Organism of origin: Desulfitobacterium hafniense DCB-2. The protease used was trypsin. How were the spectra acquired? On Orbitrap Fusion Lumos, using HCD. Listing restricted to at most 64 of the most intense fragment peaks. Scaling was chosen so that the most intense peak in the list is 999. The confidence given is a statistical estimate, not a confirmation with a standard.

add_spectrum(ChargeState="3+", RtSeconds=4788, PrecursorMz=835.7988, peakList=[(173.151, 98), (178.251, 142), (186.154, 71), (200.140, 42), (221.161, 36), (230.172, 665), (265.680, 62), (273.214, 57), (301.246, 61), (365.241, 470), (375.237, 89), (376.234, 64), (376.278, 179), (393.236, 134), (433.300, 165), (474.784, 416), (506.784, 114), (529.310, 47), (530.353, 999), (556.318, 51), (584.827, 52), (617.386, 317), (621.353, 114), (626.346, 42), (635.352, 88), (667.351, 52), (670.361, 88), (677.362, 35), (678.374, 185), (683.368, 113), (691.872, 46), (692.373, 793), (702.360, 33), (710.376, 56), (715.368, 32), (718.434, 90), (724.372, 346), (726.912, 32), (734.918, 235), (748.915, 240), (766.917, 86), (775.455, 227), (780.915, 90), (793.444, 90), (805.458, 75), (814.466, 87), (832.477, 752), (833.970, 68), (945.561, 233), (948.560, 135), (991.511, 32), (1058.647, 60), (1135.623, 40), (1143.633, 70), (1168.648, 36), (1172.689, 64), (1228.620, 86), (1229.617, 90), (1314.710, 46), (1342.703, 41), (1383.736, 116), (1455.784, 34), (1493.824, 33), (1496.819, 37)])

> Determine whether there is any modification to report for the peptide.
Yes, the following: a TMT 6/10/11-plex tag on the N-terminus, oxidation on M2, a TMT 6/10/11-plex tag on K3 and a TMT 6/10/11-plex tag on K17.

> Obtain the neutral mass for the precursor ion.
Subtract 1.00728 from the m/z and multiply the result by 3: 2504.375 Da.

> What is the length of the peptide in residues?
The peptide is 17 residues long.

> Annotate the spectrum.
376.278 → y1 +K(tmt)
433.300 → y2 +G
530.353 → y3 +P
265.680 → y3++
617.386 → y4 +S
718.434 → y5 +T
775.455 → y6 +G
832.477 → y7 +G
945.561 → y8 +I
1058.647 → y9 +L
1172.689 → y10 +N
1493.824 → y13 +YGT
393.236 → b1 +(tmt)-Y
506.784 → b4++ +M(ox)K(tmt)D
667.351 → b7++ +YGT
724.372 → b8++ +N
780.915 → b9++ +L
814.466 → y7-H2O
948.560 → b4-CH4SO
1168.648 → b6-CH4SO
1383.736 → b8-CH4SO
715.368 → b8-H2O++
1496.819 → b9-CH4SO
365.241 → a1
230.172 → tag ion

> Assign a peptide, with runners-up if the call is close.
(tmt)-YM(ox)K(tmt)DYGTNLIGGTSPGK(tmt)
Est. probability: 0.99

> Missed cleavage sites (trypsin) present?
1, after K3.

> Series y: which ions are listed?
y1, y2, y3, y4, y5, y6, y7, y8, y9, y10 and y13.